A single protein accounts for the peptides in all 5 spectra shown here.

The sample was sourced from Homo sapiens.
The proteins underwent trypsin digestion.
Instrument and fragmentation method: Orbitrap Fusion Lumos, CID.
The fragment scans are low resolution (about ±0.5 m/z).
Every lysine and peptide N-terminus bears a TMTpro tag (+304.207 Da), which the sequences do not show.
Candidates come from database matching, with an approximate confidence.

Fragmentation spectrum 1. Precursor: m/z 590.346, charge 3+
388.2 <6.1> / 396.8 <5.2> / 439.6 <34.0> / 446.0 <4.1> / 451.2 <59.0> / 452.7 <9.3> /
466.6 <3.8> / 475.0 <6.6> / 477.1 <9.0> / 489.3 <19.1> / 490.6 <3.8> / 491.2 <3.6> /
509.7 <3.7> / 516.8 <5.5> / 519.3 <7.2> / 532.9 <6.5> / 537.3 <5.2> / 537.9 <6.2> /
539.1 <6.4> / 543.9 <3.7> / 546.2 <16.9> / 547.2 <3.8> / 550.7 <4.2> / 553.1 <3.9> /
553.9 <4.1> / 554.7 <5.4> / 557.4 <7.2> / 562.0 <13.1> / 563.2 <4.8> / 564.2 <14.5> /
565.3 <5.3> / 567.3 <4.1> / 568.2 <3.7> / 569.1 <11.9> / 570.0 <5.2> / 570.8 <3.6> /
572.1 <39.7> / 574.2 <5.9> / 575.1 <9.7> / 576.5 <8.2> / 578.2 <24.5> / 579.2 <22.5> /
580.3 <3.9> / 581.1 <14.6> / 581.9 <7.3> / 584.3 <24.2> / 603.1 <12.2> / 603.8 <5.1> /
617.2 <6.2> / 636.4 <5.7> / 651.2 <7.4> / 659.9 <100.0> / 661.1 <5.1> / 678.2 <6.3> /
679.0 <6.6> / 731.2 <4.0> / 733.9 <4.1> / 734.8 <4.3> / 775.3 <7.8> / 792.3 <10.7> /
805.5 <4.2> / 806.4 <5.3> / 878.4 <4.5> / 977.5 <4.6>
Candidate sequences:
1. QLANM[Oxidation]VNNLK: 99%
Peak annotations: 451.2 (y1) | 564.2 (y2) | 792.3 (y4) | 576.5 (y7++) | 617.2 (b3) | 731.2 (b4) | 878.4 (b5) | 439.6 (b5++) | 977.5 (b6) | 489.3 (b6++) | 603.1 (b8++) | 659.9 (b9++) | 546.2 (b2 or b7++) | 584.3 (precursor-H2O+++) | 565.3 (y2 isotope)

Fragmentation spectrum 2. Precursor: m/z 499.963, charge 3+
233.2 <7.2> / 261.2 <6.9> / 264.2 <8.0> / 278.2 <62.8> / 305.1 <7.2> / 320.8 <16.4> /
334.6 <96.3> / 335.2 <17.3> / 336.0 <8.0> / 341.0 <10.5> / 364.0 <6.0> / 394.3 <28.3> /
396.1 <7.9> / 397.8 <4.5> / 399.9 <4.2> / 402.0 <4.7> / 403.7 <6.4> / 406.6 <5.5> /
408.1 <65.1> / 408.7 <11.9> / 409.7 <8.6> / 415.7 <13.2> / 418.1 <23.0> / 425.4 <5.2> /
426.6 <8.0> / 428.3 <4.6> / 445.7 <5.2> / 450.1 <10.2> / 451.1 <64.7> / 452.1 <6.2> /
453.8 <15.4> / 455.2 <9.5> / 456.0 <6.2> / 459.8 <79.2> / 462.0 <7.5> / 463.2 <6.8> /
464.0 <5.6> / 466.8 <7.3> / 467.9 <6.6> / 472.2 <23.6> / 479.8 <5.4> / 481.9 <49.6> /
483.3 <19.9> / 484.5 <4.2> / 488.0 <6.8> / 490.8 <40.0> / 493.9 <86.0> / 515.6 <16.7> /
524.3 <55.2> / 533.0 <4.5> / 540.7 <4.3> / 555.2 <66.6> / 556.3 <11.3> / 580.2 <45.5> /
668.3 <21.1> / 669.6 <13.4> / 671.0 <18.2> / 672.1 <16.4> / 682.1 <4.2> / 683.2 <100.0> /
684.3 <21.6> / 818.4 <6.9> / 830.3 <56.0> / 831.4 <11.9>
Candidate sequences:
1. LHLFCEK: 99%
Peak annotations: 451.1 (y1) | 580.2 (y2) | 683.2 (y3) | 830.3 (y4) | 415.7 (y4++) | 472.2 (y5++) | 540.7 (y6++) | 418.1 (b1) | 555.2 (b2) | 278.2 (b2++) | 668.3 (b3) | 334.6 (b3++) | 408.1 (b4++) | 459.8 (b5++) | 524.3 (b6++) | 493.9 (precursor-H2O+++) | 452.1 (y1 isotope) | 556.3 (b2 isotope) | 684.3 (y3 isotope) | 831.4 (y4 isotope)

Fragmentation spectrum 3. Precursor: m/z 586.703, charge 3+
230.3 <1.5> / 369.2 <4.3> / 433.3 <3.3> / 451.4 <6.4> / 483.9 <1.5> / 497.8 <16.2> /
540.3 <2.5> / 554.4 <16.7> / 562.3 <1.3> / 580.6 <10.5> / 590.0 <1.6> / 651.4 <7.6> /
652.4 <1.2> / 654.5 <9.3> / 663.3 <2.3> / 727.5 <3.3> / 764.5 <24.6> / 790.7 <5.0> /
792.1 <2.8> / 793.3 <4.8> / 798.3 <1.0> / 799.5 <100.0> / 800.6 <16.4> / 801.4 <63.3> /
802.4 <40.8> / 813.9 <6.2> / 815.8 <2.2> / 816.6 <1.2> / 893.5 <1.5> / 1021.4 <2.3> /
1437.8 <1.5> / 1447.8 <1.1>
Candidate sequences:
1. KQELAEK: 99%
Peak annotations: 451.4 (y1) | 651.4 (y3) | 764.5 (y4) | 893.5 (y5) | 1021.4 (y6) | 369.2 (b1++) | 497.8 (b3++) | 554.4 (b4++) | 654.5 (b6++) | 652.4 (y3 isotope)

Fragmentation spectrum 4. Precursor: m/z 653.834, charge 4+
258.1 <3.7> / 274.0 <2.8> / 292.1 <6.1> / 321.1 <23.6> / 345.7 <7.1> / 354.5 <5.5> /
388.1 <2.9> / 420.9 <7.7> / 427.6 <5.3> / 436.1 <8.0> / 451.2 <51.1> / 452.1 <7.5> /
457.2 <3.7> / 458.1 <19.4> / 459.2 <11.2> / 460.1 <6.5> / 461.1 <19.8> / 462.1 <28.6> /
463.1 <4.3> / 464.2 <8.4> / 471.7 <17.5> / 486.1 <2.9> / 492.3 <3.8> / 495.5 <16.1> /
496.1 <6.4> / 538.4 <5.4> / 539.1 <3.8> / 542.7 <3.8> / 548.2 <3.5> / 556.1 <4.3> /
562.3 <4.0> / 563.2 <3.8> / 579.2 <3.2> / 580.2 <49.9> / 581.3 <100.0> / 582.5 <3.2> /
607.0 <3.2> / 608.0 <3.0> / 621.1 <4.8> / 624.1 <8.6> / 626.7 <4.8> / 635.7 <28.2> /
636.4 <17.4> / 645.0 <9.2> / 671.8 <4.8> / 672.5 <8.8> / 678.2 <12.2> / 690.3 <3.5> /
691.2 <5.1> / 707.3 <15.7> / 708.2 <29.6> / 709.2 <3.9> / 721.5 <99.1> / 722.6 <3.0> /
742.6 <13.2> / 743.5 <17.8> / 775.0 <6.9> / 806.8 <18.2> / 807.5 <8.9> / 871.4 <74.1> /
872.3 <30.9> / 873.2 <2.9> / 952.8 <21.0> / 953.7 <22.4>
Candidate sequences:
1. DHAM[Oxidation]VPLEEAAQEYQEK: 99%
Peak annotations: 451.2 (y1) | 580.2 (y2) | 708.2 (y3) | 871.4 (y4) | 436.1 (y4++) | 635.7 (y8++) | 671.8 (b9++) | 707.3 (b10++) | 742.6 (b11++) | 806.8 (b12++) | 952.8 (b14++) | 562.3 (y2-H2O) | 690.3 (y3-H2O) | 452.1 (y1 isotope) | 709.2 (y3 isotope) | 872.3 (y4 isotope)

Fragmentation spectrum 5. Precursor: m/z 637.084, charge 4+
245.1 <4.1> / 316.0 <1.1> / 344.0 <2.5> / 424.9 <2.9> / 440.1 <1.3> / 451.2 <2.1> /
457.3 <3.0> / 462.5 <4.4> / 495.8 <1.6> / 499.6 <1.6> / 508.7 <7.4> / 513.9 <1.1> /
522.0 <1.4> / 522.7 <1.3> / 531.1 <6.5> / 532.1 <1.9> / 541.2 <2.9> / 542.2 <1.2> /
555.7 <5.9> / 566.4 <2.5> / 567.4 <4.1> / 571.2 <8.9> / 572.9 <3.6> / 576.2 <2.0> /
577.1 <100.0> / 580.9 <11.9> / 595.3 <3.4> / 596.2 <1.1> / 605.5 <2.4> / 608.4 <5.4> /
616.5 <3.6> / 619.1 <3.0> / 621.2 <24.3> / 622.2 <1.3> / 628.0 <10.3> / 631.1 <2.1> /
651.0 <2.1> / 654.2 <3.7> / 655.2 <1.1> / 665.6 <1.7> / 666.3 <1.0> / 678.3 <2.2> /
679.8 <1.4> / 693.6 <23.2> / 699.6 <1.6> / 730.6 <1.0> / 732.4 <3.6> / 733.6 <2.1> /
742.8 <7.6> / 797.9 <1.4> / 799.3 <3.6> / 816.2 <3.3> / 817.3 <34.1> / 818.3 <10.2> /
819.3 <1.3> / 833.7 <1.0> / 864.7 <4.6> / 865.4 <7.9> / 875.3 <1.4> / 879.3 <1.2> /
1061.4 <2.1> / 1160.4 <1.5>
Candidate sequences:
1. FDSYPM[Oxidation]VLGAQHFHSGK: 99%
Peak annotations: 451.2 (y1) | 595.3 (y3) | 732.4 (y4) | 572.9 (y7++) | 608.4 (y8++) | 693.6 (y10++) | 742.8 (y11++) | 577.1 (y13+++) | 567.4 (b2) | 654.2 (b3) | 817.3 (b4) | 1061.4 (b6) | 580.9 (b7++) | 571.2 (y13-H2O+++) | 799.3 (b4-H2O) | 596.2 (y3 isotope) | 655.2 (b3 isotope) | 733.6 (y4 isotope) | 818.3 (b4 isotope)

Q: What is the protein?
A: E3 ubiquitin-protein ligase TRIM21 (TRIM21, P19474).

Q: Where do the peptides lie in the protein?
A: QLANMVNNLK (68-77), LHLFCEK (99-105), DHAMVPLEEAAQEYQEK (122-138), KQELAEK (149-155), FDSYPMVLGAQHFHSGK (325-341).

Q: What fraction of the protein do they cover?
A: They cover 12% of the protein, 58 of its 475 residues.